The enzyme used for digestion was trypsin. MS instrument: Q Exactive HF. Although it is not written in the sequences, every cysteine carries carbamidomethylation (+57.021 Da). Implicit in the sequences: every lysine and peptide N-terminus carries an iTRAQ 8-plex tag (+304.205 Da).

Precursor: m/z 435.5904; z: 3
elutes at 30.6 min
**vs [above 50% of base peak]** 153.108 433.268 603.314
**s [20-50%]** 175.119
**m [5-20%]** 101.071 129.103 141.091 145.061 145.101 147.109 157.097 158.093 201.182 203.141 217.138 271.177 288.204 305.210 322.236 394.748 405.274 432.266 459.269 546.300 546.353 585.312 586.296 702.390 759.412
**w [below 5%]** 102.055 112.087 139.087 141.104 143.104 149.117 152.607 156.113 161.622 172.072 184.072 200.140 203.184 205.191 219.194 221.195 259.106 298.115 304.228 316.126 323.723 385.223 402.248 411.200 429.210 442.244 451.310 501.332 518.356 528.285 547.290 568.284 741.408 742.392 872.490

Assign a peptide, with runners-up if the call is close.
QLGVGSGNLR (prob. 0.99)

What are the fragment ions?
b1 433.268, y1 175.119, y8 759.412, int. GV-CO 129.103, Q immonium 101.071, y4 459.269, a1 405.274, y7 702.390, y6-H2O 585.312, y5 546.300, y6-NH3 586.296, int. GS 145.061, b2 546.353, y2-NH3 271.177, y1-NH3 158.093, int. GV 157.097, y2 288.204, int. GSGN 316.126, y5-H2O 528.285, y3-NH3 385.223, a2 518.356, R-NH3 immonium 112.087, y9 872.490, int. GN 172.072, int. SGN 259.106, y3 402.248, y8-H2O 741.408, y8-NH3 742.392, y4-NH3 442.244

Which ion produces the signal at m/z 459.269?
mz=459.269; ion=y4; description=the last 4 residues (GNLR), charge 1+

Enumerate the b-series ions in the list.
b1 and b2.

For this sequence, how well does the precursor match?
With a calculated m/z of 435.5911, the error comes to -1.6 ppm.

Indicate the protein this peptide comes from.
PrdX deacylase domain-containing protein 1 (A0A8C2RBE8), residues 172 to 181; number of other genes with the same peptide: 1.